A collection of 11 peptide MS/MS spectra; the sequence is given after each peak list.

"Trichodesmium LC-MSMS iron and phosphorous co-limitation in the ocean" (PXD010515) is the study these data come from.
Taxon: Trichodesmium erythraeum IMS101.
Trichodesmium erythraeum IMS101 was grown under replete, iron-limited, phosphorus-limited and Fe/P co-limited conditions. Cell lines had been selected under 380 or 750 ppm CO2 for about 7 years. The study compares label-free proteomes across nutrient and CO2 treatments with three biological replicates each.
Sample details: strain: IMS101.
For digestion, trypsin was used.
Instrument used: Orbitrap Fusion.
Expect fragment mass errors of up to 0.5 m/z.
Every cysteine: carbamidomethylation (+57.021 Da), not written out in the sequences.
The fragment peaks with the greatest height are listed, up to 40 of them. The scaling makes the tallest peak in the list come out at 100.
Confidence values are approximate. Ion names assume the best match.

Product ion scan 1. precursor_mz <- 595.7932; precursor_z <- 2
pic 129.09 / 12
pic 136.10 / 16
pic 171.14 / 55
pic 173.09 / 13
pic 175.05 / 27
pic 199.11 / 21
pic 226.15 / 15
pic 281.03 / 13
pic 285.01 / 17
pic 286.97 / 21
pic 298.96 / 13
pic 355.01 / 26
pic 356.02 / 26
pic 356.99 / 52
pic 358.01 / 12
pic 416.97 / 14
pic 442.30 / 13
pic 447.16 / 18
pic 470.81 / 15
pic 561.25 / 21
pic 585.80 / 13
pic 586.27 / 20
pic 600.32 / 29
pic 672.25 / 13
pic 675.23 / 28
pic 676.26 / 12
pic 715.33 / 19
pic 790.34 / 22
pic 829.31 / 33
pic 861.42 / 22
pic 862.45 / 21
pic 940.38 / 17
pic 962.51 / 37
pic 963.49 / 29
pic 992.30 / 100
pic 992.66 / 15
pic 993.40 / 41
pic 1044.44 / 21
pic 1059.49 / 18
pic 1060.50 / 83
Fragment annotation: 175.05 (y1 +R), 675.23 (y5), 790.34 (y6 +D), 992.30 (y8 +SD), 199.11 (b2 +VV), 171.14 (a2), 676.26 (y5 iso1)
Best hit: VVSDDSWQVR [0.90]
Modifications: none
Theoretical neutral mass: 1189.5728 Da
Intensity explained: 26%
Bonds covered: 4 of 9
Source protein: Putative signal transduction protein with Nacht domain (Tery_2632, Q111J7)
Protein's organism: Trichodesmium erythraeum
Precursor neutral mass: 1189.572 Da
Order not shown by the fragments: S3-D4, S6-V9

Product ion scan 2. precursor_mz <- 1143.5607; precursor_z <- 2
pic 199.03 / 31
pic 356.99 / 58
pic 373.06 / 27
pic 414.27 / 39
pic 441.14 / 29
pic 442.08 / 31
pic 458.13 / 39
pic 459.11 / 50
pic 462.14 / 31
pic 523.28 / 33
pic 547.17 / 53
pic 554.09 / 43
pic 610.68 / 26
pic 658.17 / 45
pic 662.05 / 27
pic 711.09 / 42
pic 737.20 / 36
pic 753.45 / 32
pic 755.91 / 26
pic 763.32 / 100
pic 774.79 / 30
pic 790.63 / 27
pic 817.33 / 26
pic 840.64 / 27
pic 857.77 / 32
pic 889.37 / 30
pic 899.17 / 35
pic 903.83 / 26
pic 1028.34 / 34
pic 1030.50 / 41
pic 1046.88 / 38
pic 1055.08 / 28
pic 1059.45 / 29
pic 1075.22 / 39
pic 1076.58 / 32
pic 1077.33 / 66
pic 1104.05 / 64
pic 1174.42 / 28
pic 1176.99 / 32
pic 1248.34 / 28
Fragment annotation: 547.17 (y5), 763.32 (y7 +SE), 1076.58 (y10 +AEI), 857.77 (y15++), 459.11 (b4), 1059.45 (y10-NH3), 199.03 (b2-NH3), 441.14 (b4-H2O), 442.08 (b4-NH3), 554.09 (b5-H2O)
Best hit: SQNEITFNYLAEISEGETIK [0.90]
Modifications: none
Theoretical neutral mass: 2285.1063 Da
Intensity explained: 29%
Bonds covered: 5 of 19
Source protein: prolyl oligopeptidase (Tery_3157, Q10ZN9)
Location: 48-67
Protein's organism: Trichodesmium erythraeum
Precursor neutral mass: 2285.107 Da
Order not shown by the fragments: S1-E4, T6-L10, A11-I13, S14-E15, G16-K20

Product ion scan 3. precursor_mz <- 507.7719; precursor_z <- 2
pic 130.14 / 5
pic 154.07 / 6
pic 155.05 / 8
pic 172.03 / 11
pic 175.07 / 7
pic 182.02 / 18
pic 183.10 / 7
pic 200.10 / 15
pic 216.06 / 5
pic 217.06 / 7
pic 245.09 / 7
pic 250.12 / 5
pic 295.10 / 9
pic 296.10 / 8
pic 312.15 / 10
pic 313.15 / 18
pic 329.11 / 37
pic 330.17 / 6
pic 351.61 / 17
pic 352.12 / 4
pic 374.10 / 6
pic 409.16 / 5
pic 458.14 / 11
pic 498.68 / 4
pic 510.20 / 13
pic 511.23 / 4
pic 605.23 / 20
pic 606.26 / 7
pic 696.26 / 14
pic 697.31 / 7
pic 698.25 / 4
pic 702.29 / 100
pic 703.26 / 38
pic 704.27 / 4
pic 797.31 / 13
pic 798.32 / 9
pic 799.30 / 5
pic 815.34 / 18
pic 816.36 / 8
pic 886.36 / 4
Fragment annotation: 175.07 (y1 +R), 329.11 (y3 +PG), 458.14 (y4 +E), 605.23 (y5 +F), 702.29 (y6 +P), 351.61 (y6++), 815.34 (y7 +L), 886.36 (y8 +A), 200.10 (b2 +QA), 313.15 (b3 +L), 312.15 (y3-NH3), 797.31 (y7-H2O), 182.02 (b2-H2O), 295.10 (b3-H2O), 172.03 (a2), 498.68 (precursor-H2O++), 606.26 (y5 iso1), 703.26 (y6 iso1), 816.36 (y7 iso1)
Best hit: QALPFEPGR [0.99]
Modifications: none
Theoretical neutral mass: 1013.5294 Da
Intensity explained: 72%
Bonds covered: 7 of 8
Source protein: 60 kDa inner membrane insertion protein (Tery_4710, Q10VQ1)
Location: 369-377
Protein's organism: Trichodesmium erythraeum
Precursor neutral mass: 1013.529 Da
Order not shown by the fragments: P7-G8

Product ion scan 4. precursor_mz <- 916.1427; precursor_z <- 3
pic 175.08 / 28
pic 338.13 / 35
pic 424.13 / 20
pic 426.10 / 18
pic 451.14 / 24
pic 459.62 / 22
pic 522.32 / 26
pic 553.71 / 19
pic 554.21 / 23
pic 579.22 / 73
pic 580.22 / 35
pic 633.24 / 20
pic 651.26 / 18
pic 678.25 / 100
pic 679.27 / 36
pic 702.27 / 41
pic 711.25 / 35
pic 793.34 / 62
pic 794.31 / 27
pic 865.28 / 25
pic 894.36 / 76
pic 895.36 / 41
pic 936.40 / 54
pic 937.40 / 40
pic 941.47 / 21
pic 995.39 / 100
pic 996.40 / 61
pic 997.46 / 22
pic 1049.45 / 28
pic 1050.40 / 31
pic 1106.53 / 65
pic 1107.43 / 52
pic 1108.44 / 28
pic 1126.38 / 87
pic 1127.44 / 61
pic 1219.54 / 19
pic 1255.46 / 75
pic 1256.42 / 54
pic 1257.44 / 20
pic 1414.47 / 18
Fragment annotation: 175.08 (y1 +R), 338.13 (y2 +Y), 451.14 (y3 +I), 522.32 (y4 +A), 579.22 (y5 +G), 678.25 (y6 +V), 793.34 (y7 +D), 894.36 (y8 +T), 995.39 (y9 +T), 1126.38 (y10 +M), 1255.46 (y11 +E), 941.47 (y18++), 651.26 (b7), 865.28 (b9 +IT), 936.40 (b10 +A), 1049.45 (b11 +L), 1106.53 (b12 +G), 553.71 (b12++), 1219.54 (b13 +L), 711.25 (b15++ +NS), 633.24 (b7-H2O), 580.22 (y5 iso1), 679.27 (y6 iso1), 794.31 (y7 iso1), 895.36 (y8 iso1), 937.40 (b10 iso1), 996.40 (y9 iso1), 1107.43 (b12 iso1), 1127.44 (y10 iso1), 1256.42 (y11 iso1)
Best hit: LPGAPNTITALGLNSAEMTTDVGAIYR [0.99]
Modifications: none
Theoretical neutral mass: 2745.4007 Da
Intensity explained: 85%
Bonds covered: 18 of 26
Source protein: Photosystem II assembly protein Ycf48 (ycf48, Q10YT1)
Location: 130-156
Protein's organism: Trichodesmium erythraeum
Precursor neutral mass: 2745.406 Da
Order not shown by the fragments: L1-T7, I8-T9, N14-S15

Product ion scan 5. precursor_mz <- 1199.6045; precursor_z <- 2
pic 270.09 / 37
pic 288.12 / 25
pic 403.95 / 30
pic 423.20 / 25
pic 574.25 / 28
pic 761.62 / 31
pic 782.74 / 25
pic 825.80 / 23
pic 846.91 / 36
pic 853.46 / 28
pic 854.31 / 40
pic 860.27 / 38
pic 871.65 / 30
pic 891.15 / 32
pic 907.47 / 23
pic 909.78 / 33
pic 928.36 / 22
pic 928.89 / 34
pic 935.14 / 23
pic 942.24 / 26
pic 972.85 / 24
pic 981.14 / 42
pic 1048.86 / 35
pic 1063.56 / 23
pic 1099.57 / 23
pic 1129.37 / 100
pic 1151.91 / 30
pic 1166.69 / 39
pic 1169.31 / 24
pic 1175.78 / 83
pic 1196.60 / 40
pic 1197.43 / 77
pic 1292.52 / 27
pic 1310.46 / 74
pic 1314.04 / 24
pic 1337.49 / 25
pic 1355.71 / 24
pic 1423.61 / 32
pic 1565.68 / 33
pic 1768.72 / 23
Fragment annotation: 403.95 (y3 +NDR), 928.36 (y9), 1099.57 (y11 +GN), 1196.60 (y12 +P), 1310.46 (y13 +N), 1423.61 (y14 +I), 1565.68 (y16 +AA), 891.15 (y18++ +TD), 1768.72 (b18), 1292.52 (y13-H2O)
Best hit: LDFIQTDAAINPGNSGGPLLNDR [0.90]
Modifications: none
Theoretical neutral mass: 2397.1925 Da
Intensity explained: 24%
Bonds covered: 9 of 22
Source protein: Peptidase S1 and S6, chymotrypsin/Hap (Tery_3517, Q10YR7)
Location: 236-258
Protein's organism: Trichodesmium erythraeum
Precursor neutral mass: 2397.194 Da
Order not shown by the fragments: L1-Q5, T6-D7, G13-N14, S15-P18, N21-R23

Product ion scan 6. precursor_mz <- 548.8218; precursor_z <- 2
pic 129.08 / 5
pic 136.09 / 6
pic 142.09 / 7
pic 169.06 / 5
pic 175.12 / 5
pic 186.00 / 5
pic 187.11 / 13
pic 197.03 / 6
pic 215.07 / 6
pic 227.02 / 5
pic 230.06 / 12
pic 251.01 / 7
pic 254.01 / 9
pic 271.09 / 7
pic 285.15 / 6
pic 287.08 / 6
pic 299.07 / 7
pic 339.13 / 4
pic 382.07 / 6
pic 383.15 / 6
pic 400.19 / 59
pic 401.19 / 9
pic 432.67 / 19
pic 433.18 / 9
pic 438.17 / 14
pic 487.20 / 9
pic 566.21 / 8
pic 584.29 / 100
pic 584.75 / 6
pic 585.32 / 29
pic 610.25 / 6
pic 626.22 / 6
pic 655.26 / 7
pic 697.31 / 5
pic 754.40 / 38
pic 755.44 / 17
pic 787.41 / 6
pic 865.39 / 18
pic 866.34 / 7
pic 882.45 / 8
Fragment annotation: 487.20 (y5), 584.29 (y6 +P), 754.40 (y8 +GI), 882.45 (y9 +Q), 215.07 (b2 +LT), 610.25 (b6), 129.08 (y1-H2O), 285.15 (y3-H2O), 566.21 (y6-H2O), 865.39 (y9-NH3), 432.67 (y9-H2O++), 197.03 (b2-H2O), 382.07 (b4-H2O), 187.11 (a2), 400.19 (y4 or b4), 755.44 (y8 iso1), 866.34 (y9-NH3 iso1)
Best hit: LTQGIPSPGVK [0.99]
Modifications: none
Theoretical neutral mass: 1095.6288 Da
Intensity explained: 64%
Bonds covered: 4 of 10
Source protein: Methyltransferase type 11 (Tery_1479, Q115Q6)
Location: 62-72
Protein's organism: Trichodesmium erythraeum
Precursor neutral mass: 1095.629 Da
Order not shown by the fragments: L1-T2, G4-I5, S7-K11

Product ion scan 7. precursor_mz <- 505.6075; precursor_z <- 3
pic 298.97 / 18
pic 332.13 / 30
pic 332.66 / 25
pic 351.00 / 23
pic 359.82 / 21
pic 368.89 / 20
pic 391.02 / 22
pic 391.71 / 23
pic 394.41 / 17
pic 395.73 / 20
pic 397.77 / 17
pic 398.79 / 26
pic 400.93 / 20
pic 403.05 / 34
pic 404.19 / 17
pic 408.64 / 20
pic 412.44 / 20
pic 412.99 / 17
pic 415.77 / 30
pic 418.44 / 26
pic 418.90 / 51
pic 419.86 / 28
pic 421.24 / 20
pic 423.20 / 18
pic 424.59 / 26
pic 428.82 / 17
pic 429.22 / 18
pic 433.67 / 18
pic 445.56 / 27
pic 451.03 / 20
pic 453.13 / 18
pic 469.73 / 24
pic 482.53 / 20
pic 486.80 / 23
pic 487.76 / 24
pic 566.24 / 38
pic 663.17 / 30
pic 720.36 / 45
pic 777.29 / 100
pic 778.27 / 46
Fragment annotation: 403.05 (y3 +NNR), 566.24 (y4 +Y), 663.17 (y5 +P), 332.13 (y5++), 720.36 (y6 +G), 777.29 (y7 +G), 778.27 (y7 iso1)
Best hit: IQKPATVGGPYNNR [0.90]
Modifications: none
Theoretical neutral mass: 1513.8001 Da
Intensity explained: 30%
Bonds covered: 5 of 13
Source protein: Phycobilisome linker polypeptide (Tery_4105, Q10XB1)
Location: 188-201
Protein's organism: Trichodesmium erythraeum
Precursor neutral mass: 1513.801 Da
Order not shown by the fragments: I1-V7, N12-R14

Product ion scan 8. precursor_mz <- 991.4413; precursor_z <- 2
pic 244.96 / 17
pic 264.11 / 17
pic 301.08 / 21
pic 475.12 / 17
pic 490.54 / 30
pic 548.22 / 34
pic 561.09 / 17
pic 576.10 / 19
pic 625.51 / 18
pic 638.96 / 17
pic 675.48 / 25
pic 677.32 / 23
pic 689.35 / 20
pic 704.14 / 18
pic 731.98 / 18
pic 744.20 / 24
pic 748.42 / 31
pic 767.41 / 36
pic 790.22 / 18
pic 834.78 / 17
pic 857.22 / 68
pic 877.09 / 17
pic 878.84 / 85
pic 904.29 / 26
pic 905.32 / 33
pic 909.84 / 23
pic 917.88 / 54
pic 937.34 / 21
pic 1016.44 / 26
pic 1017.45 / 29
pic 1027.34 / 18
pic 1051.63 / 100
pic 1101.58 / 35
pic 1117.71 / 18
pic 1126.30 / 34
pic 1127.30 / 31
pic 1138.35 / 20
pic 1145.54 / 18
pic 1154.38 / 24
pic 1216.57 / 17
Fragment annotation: 548.22 (y5), 677.32 (y6 +E), 790.22 (y7 +L), 904.29 (y8 +N), 1017.45 (y9 +L), 1145.54 (y10 +Q), 1216.57 (y11 +A), 264.11 (a2), 937.34 (a8)
Best hit: QYDEDDAQLNLENGTTR [0.90]
Modifications: none
Theoretical neutral mass: 1980.8661 Da
Intensity explained: 18%
Bonds covered: 7 of 16
Source protein: Ureidoglycolate hydrolase (Tery_0518, Q118V3)
Location: 35-51
Protein's organism: Trichodesmium erythraeum
Precursor neutral mass: 1980.868 Da
Order not shown by the fragments: Q1-D6, N13-R17

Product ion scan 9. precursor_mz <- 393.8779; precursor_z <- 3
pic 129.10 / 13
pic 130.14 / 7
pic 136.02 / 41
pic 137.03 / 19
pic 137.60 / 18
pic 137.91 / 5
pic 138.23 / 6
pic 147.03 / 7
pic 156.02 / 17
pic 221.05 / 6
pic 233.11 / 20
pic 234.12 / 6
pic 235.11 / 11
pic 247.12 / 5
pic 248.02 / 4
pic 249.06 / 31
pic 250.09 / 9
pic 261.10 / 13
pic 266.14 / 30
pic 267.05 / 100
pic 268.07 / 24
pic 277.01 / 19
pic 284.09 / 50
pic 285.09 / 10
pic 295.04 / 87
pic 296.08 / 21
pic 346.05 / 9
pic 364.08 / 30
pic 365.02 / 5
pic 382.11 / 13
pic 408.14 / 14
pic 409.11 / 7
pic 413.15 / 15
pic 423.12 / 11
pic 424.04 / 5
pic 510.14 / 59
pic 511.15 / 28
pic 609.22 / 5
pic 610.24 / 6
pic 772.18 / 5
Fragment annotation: 147.03 (y1 +K), 284.09 (y2 +H), 413.15 (y3 +E), 510.14 (y4 +P), 609.22 (y5 +V), 772.18 (y6 +Y), 295.04 (b2 +FF), 408.14 (b3 +L), 129.10 (y1-H2O), 266.14 (y2-H2O), 277.01 (b2-H2O), 267.05 (a2), 136.02 (Y immonium)
Best hit: FFLYVPEHK [0.99]
Modifications: none
Theoretical neutral mass: 1178.6124 Da
Intensity explained: 56%
Bonds covered: 7 of 8
Source protein: DUF928 domain-containing protein (Tery_4586, Q10W12)
Location: 98-106
Protein's organism: Trichodesmium erythraeum
Precursor neutral mass: 1178.612 Da
Order not shown by the fragments: none

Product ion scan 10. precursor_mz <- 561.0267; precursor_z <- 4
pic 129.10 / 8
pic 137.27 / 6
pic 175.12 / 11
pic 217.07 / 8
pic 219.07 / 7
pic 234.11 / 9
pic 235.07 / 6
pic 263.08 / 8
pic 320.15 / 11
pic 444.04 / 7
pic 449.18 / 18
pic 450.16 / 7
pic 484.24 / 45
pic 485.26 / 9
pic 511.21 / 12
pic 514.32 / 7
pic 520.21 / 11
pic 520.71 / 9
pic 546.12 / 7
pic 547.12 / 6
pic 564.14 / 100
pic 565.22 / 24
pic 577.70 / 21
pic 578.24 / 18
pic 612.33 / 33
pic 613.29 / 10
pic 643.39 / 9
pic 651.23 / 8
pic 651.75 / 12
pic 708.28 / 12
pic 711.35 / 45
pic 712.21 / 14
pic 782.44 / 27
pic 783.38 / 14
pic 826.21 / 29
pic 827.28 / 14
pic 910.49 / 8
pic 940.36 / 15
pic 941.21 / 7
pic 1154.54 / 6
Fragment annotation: 175.12 (y1 +R), 484.24 (y4 +PVI), 612.33 (y5 +K), 711.35 (y6 +V), 782.44 (y7 +A), 910.49 (y8 +Q), 520.21 (y9++ +E), 1154.54 (y10 +D), 577.70 (y10++), 651.75 (y11++ +F), 708.28 (y12++ +N), 320.15 (b2 +RY), 449.18 (b3 +E), 564.14 (b4 +D), 826.21 (b6 +FD), 940.36 (b7 +N), 546.12 (b4-H2O), 129.10 (a1), 511.21 (y9-H2O++ or y13+++), 450.16 (b3 iso1), 485.26 (y4 iso1), 565.22 (b4 iso1), 613.29 (y5 iso1), 712.21 (y6 iso1), 783.38 (y7 iso1), 827.28 (b6 iso1), 941.21 (b7 iso1)
Best hit: RYEDFDNFDEQAVKPVIR [0.99]
Modifications: none
Theoretical neutral mass: 2240.0862 Da
Intensity explained: 83%
Bonds covered: 13 of 17
Source protein: DNA-directed RNA polymerase subunit omega (rpoZ, Q10YY8)
Location: 41-58
Protein's organism: Trichodesmium erythraeum
Precursor neutral mass: 2240.078 Da
Order not shown by the fragments: R1-Y2, F5-D6, P15-I17

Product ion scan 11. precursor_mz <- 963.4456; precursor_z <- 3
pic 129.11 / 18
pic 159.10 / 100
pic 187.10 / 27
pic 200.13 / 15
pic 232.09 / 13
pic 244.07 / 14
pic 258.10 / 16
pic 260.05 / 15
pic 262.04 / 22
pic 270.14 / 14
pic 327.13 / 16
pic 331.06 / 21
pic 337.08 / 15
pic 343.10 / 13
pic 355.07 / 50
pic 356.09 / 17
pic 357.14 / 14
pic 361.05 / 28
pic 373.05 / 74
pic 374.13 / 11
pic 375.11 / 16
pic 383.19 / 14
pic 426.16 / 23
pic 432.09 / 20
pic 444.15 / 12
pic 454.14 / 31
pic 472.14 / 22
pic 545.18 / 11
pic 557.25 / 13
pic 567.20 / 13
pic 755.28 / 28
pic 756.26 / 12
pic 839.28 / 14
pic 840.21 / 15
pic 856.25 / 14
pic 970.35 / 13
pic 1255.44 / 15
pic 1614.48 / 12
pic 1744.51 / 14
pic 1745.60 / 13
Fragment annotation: 361.05 (y3 +DNL), 755.28 (y6 +HQE), 856.25 (y7 +T), 970.35 (y8 +N), 373.05 (b3 +EGW), 472.14 (b4 +V), 343.10 (y3-H2O), 355.07 (b3-H2O), 454.14 (b4-H2O), 567.20 (b5-H2O), 1255.44 (b22-H2O++), 444.15 (a4), 557.25 (a5), 187.10 (b2 or b3++), 839.28 (y7-NH3 or y22+++), 159.10 (W immonium), 356.09 (b3-H2O iso1), 374.13 (b3 iso1), 756.26 (y6 iso1)
Best hit: EGWVLTCVAKPTSDCTINTHQEDNL [0.90]
Modifications: only the fixed ones
Theoretical neutral mass: 2887.3117 Da
Intensity explained: 60%
Bonds covered: 6 of 24
Source protein: Ferredoxin (2Fe-2S) (Tery_0914, Q117L1)
Location: 72-96
Protein's organism: Trichodesmium erythraeum
Precursor neutral mass: 2887.315 Da
Order not shown by the fragments: E1-W3, L5-I17, H20-E22, D23-L25